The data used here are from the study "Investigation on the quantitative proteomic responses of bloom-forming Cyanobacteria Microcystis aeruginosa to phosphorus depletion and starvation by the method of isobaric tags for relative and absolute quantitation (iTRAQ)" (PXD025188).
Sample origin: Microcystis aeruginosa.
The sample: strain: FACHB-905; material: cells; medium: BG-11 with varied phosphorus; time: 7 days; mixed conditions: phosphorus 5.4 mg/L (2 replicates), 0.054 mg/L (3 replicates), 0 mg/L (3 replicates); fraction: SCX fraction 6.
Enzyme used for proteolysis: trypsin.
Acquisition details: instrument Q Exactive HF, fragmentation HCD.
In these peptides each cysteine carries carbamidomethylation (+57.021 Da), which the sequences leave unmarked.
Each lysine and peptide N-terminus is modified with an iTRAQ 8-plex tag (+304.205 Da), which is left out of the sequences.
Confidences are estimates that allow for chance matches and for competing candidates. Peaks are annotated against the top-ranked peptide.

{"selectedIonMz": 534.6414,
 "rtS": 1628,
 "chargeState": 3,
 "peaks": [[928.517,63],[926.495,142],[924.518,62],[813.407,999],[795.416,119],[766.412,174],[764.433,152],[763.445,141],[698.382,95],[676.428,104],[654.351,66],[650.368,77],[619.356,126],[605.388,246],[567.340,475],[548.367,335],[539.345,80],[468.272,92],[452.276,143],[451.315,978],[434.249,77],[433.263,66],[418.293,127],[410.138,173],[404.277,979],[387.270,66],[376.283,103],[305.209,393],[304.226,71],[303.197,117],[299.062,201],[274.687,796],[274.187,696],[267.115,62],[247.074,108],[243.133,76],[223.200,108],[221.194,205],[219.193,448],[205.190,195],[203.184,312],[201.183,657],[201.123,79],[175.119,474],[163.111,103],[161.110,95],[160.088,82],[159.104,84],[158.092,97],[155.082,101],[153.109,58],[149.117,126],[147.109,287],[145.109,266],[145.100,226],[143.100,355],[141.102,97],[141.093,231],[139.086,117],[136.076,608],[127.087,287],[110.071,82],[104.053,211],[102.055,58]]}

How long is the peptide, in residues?
A total of 9 residues.

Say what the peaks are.
451.315 y1 +K, 548.367 y2 +P, 274.687 y2++, 605.388 y3 +G, 303.197 y3++, 676.428 y4 +A, 404.277 b1 +V, 567.340 b2 +Y, 698.382 b3 +M, 813.407 b4 +D, 926.495 b5 +L, 376.283 a1, 539.345 a2, 127.087 internal GP-CO, 155.082 internal GP, 247.074 internal MD, 410.138 internal YMD, 104.053 immonium M, 136.076 immonium Y, 305.209 cleaved tag

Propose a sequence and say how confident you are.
{"VYMDLAGPK": "99%"}